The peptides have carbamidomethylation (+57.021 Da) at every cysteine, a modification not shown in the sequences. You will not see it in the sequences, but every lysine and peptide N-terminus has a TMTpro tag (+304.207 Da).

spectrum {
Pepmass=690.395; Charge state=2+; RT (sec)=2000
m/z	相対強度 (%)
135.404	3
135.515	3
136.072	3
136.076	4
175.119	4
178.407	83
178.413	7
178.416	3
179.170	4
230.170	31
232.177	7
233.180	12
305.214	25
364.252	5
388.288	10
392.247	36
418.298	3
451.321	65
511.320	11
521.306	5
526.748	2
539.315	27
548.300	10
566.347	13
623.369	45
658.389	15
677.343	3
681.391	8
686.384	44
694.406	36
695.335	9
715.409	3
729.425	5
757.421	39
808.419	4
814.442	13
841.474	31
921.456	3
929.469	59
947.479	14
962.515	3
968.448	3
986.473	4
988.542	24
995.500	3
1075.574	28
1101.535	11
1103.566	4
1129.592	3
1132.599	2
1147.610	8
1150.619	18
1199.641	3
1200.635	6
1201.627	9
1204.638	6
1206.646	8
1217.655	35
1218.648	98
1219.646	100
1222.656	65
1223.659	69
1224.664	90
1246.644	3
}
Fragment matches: y1+ = 451.321; b6+ = 929.469; y3+ = 623.369; b3+ = 686.384; b4+ = 757.421; b1+ = 392.247; y4+ = 694.406; y5+ = 841.474; b2+ = 539.315; whole tag = 305.214; y6+ = 988.542; a3+ = 658.389; b5+ = 814.442; y2+ = 566.347; a2+ = 511.320; precursor-H2O++ = 681.391; a1+ = 364.252; a4+ = 729.425; b2-H2O+ = 521.306
Possible sequences: {"SFFAGDK": "very high"}
Elemental formula: C52[13C]14H100N10[15N]4O17
Calculated monoisotopic mass: 1378.7742 Da
Share of listed intensity explained: 39%
Specificity: one end was not made by the enzyme

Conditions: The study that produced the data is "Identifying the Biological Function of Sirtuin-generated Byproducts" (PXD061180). In terms of species, the sample is from Homo sapiens. The proteins were cleaved with trypsin. The instrument was Orbitrap Fusion Lumos, and the fragmentation method was HCD.